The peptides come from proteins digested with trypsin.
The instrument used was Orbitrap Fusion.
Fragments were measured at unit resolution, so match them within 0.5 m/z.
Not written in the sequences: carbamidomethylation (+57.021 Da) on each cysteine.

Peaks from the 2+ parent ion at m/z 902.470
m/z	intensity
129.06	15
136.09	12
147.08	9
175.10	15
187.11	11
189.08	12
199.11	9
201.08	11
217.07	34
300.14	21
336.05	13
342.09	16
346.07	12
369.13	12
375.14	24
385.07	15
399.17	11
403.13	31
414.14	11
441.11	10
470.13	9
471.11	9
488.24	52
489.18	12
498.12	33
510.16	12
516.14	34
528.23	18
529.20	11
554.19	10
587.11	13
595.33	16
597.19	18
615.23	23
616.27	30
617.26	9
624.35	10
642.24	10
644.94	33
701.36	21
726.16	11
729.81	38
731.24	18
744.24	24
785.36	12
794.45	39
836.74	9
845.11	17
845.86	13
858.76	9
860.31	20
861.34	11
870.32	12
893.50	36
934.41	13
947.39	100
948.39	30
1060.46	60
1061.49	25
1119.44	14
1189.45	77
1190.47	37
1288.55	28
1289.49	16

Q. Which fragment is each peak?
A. 175.10 y(1) | 189.08 a(2) | 217.07 b(2) | 346.07 b(3) | 375.14 y(3) | 385.07 b(4)-H2O | 403.13 b(4) | 488.24 y(4) | 489.18 y(4) 13C | 498.12 b(5)-H2O | 516.14 b(5) | 587.11 a(6) | 595.33 y(10)^2 | 597.19 b(6)-H2O | 615.23 b(6) | 616.27 y(5) | 617.26 y(5) 13C | 644.94 y(11)^2 | 701.36 y(12)^2 | 726.16 b(7)-H2O | 729.81 y(13)^2 | 731.24 y(6) | 744.24 b(7) | 794.45 y(14)^2 | 858.76 y(15)^2 | 860.31 y(7) | 861.34 y(7) 13C | 893.50 parent-H2O^2 | 947.39 y(8) | 948.39 y(8) 13C | 1060.46 y(9) | 1061.49 y(9) 13C | 1189.45 y(10) | 1190.47 y(10) 13C | 1288.55 y(11) | 1289.49 y(11) 13C

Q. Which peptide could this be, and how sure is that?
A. SEEGLVEISEDKLSLR
Conf.: 99%

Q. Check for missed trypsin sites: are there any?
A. The sequence shows 1: after K12.

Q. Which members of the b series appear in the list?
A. b2, b3, b4, b5, b6 and b7.

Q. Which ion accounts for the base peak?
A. The peak at m/z 947.39 is the ion y(8), which here means the last 8 residues (SEDKLSLR), charge 1+.